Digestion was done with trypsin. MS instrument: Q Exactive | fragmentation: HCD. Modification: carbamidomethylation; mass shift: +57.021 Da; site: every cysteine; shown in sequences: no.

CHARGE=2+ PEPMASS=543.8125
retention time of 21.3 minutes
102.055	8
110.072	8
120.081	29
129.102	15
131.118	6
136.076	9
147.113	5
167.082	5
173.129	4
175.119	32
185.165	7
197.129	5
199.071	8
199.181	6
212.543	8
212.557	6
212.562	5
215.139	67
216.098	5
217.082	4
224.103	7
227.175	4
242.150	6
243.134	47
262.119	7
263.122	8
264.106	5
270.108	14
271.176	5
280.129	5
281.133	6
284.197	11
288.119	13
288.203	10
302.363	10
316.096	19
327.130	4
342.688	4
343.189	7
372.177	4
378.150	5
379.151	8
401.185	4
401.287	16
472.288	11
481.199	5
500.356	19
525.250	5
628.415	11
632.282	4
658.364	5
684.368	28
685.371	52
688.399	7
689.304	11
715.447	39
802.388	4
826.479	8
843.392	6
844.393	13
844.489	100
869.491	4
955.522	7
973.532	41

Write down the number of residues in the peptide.
Peptide length = 9 residues.

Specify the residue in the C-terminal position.
R (arginine).

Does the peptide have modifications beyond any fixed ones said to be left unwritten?
No, none to report.

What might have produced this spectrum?
IEESQVIIR [99%]

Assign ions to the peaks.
{"immonium E": 102.06, "y1": 175.12, "internal ES-H2O": 199.07, "internal II-CO": 199.18, "a2": 215.14, "internal SQ": 216.10, "internal ES": 217.08, "internal II": 227.18, "b2": 243.13, "y2-NH3": 271.18, "y2": 288.20, "b3": 372.18, "y3": 401.29, "y4": 500.36, "y5": 628.42, "y6": 715.45, "y7-H2O": 826.48, "y7": 844.49, "y8-H2O": 955.52, "y8": 973.53}

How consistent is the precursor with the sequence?
Theoretical m/z 543.8113; mass error +2.2 ppm.

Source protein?
General secretion pathway protein C (lspC, A0A130PW51), residues 102 to 110 (other genes whose proteins hold it: 3).

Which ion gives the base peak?
Assignment for m/z 844.489: y7, i.e. the last 7 residues (ESQVIIR), charge 1+.